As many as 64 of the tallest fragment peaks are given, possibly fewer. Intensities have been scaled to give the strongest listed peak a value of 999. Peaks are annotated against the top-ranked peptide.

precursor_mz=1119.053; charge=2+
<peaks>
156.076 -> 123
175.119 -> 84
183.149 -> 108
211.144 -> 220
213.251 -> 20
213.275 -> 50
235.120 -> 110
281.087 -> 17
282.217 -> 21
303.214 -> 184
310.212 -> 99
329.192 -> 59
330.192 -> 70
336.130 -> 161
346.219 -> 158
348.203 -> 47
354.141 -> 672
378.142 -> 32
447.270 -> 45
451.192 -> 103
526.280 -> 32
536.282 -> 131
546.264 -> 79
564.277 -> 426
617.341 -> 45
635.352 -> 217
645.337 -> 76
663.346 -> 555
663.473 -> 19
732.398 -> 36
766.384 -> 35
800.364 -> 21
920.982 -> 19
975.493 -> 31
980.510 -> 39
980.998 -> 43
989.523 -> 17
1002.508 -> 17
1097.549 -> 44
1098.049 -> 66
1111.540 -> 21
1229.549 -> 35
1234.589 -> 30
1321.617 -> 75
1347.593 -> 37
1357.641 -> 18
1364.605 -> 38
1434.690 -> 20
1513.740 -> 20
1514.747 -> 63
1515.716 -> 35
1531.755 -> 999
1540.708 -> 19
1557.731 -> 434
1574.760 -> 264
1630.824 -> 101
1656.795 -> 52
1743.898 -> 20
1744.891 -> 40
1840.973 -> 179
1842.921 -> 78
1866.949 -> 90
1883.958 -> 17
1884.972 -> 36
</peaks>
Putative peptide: no peptide assigned

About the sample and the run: Organism of origin: Dreissena polymorpha. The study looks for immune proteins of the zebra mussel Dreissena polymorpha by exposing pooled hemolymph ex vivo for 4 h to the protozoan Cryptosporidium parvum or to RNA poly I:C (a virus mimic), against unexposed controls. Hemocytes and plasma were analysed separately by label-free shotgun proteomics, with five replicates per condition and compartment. Digestion protease: trypsin. Acquisition instrument: Q Exactive HF.